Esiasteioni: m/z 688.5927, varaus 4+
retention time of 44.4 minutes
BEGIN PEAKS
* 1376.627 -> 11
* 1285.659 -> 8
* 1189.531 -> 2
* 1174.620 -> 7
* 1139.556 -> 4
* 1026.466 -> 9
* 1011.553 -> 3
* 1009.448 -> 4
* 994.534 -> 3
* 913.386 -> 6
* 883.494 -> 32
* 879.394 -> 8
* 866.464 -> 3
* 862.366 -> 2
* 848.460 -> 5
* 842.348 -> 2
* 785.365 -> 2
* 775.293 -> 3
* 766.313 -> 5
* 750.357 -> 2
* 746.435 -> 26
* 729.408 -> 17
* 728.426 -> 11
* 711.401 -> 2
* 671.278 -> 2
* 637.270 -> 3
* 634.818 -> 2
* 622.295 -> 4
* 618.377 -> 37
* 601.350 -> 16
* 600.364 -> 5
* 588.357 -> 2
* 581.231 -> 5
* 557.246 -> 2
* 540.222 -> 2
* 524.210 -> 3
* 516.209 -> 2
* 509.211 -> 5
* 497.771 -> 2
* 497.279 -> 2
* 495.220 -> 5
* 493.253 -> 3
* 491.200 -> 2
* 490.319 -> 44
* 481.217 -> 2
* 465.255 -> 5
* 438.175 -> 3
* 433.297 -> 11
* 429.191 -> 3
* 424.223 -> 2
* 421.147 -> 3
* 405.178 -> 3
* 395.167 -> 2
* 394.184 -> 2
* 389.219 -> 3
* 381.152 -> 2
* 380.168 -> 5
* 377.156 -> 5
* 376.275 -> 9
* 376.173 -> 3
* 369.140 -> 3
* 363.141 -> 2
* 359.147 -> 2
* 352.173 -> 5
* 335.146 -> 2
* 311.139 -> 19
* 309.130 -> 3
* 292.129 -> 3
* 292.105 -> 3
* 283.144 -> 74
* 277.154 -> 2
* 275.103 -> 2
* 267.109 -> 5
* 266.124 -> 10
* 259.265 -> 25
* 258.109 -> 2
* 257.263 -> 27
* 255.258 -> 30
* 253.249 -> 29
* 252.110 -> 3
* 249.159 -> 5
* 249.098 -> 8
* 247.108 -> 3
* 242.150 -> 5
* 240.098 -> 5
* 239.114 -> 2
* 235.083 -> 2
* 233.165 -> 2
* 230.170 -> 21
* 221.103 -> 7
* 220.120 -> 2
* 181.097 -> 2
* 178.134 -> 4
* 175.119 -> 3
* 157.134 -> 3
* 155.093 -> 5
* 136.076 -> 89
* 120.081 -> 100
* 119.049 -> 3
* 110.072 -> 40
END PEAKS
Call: FYLAGNHEQEFLQYQHQQGGK[TMT6plex] - near certain
Modified residues: a TMT 6/10/11-plex tag on K21
Chemical formula: C122[13C]4H180N33[15N]O36
Calculated monoisotopic mass: 2750.3404 Da
Error: +0.5 ppm
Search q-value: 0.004
Stretches of unproven order: F1-Y2, A4-E10, F11-Q13
Fragment ions: 120.081 is imm F; 136.076 is imm Y; 283.144 is a2; 490.319 is y3; 110.072 is imm H; 618.377 is y4; 883.494 is y6; 746.435 is y5; 230.170 is tag ion; 311.139 is b2; 729.408 is y5-NH3; 601.350 is y4-NH3; 433.297 is y2; 266.124 is QH internal; 376.275 is y1; 249.098 is HE-H2O internal; 1285.659 is y9-NH3; 1174.620 is y8; 242.150 is LQ internal; 249.159 is YL-CO internal; 509.211 is NHEQ internal; 377.156 is HEQ-H2O internal; 240.098 is EQ-H2O internal; 380.168 is AGNH internal; 600.364 is y4-H2O; 267.109 is HE internal; 252.110 is NH internal; 292.129 is QY internal; 994.534 is y7-NH3; 309.130 is GNH internal; 866.464 is y6-NH3; 389.219 is FLQ internal; 1011.553 is y7; 405.178 is QEF internal; 429.191 is YQH internal; 524.210 is HEQE internal; 438.175 is GNHE internal; 381.152 is NHE internal; 239.114 is HE-CO internal; 497.771 is y7-NH3++; 424.223 is b3; 395.167 is HEQ internal; 1189.531 is b10; 258.109 is EQ internal; 557.246 is QYQH internal; 785.365 is b7-H2O; 394.184 is QHQ internal; 277.154 is YL internal; 363.141 is NHE-H2O internal

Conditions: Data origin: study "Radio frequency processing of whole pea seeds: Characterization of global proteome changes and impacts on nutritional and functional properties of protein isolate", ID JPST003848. Sampled organism(s): Lathyrus oleraceus subsp. oleraceus. The sample: material: seed protein isolate. Protease for the digest: trypsin. The data come from Q Exactive.